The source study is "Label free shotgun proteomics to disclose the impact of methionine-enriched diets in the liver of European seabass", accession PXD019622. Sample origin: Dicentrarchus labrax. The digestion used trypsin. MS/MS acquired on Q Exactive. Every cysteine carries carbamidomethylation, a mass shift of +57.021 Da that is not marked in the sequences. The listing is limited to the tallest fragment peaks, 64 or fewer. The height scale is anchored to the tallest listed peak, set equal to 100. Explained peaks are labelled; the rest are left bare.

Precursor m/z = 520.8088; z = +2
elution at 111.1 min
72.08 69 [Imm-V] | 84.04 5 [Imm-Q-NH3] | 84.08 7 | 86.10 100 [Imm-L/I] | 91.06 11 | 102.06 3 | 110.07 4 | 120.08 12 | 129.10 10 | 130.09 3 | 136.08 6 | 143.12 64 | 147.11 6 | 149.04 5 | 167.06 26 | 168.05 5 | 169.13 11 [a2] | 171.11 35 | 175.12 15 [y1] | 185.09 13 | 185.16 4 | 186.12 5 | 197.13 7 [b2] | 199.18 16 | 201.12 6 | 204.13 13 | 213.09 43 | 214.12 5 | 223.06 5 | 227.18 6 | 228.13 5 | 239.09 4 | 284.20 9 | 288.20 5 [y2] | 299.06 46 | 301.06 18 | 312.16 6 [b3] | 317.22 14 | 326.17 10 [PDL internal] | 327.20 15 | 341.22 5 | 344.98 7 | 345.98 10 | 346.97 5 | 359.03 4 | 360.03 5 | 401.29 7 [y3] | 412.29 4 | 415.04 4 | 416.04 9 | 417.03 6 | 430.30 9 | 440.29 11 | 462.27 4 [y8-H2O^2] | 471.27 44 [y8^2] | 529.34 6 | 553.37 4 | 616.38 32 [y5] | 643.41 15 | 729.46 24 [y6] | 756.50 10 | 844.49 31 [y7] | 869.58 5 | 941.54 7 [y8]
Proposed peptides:
- VPDLSQLLR (0.99)
Mods: none
Explained intensity: 41%
Protein match: SOWAHA-C winged helix-turn-helix domain-containing protein (A0A8C4GV82)
Protein's organism: Dicentrarchus labrax
Residues whose order the peaks leave open: S5-Q6
Another precursor seems to contribute: AVLLNVLIGK, charge 2, m/z 520.35; its peaks: 147.11 -> y1; 171.11 -> b2; 204.13 -> y2; 284.20 -> b3; 317.22 -> y3; 430.30 -> y4; 643.41 -> y6; 756.50 -> y7; 869.58 -> y8